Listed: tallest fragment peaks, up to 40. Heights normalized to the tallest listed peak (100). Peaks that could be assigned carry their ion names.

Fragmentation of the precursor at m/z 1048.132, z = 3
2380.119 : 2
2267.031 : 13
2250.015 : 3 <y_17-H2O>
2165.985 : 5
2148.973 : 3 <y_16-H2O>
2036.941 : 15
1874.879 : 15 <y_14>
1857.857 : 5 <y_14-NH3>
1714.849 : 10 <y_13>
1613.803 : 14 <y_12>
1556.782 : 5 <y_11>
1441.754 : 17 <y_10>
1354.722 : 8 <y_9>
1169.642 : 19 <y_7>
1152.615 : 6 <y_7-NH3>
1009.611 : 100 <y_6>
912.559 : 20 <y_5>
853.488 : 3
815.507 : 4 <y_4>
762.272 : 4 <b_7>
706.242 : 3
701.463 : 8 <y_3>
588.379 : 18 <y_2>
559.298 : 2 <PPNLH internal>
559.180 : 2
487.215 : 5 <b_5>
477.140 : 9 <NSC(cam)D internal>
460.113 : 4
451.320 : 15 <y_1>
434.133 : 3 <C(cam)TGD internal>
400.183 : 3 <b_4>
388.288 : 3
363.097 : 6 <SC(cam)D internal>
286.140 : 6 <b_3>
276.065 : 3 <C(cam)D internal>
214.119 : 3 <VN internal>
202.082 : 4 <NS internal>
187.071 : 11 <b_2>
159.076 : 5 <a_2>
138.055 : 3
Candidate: DAVNSC(cam)DITEYC(cam)TGDSGQC(cam)PPNLHK(tmtpro)
Certainty: 0.99
Elemental formula: C122[13C]7H201N35[15N]2O48S3 | Calculated mass: 3141.3762 Da | Share of listed intensity explained: 86% | Bond coverage: 18 of 24

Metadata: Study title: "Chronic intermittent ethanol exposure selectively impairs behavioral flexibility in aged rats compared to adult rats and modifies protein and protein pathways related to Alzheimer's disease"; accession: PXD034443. This one is from Rattus norvegicus. Digested with trypsin. Tandem mass spectra were obtained on Q Exactive HF.